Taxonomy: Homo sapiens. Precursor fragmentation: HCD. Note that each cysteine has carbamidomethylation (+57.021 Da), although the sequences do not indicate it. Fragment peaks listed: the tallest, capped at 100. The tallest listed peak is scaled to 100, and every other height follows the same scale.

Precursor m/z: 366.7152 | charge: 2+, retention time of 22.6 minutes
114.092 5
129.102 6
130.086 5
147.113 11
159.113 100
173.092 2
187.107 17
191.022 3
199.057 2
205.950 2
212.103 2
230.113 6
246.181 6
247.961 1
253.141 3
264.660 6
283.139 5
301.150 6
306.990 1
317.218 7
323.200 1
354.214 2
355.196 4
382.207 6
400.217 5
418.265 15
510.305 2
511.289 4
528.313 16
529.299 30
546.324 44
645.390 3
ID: SVQTAVK, probability 99%
Modified residues: none
Elemental formula: C31H57N9O11
Theoretical neutral mass: 731.4178 Da
Precursor mass error: -2.6 ppm
Matched intensity: 90%
Cleavages seen: 6 of 6
Protein match: Beta-taxilin (TXLNB, Q8N3L3)
Position in protein: 495-501
Organism: Homo sapiens
Stretches of unproven order: none
Assigned peaks:
129.102  y1-H2O
130.086  y1-NH3
147.113  y1
159.113  a2
173.092  internal TA
187.107  b2
212.103  internal QT-H2O
230.113  internal QT
246.181  y2
264.660  y5-H2O++
283.139  internal QTA-H2O
301.150  internal QTA
317.218  y3
323.200  y6++
400.217  internal VQTA
418.265  y4
528.313  y5-H2O
529.299  y5-NH3
546.324  y5
645.390  y6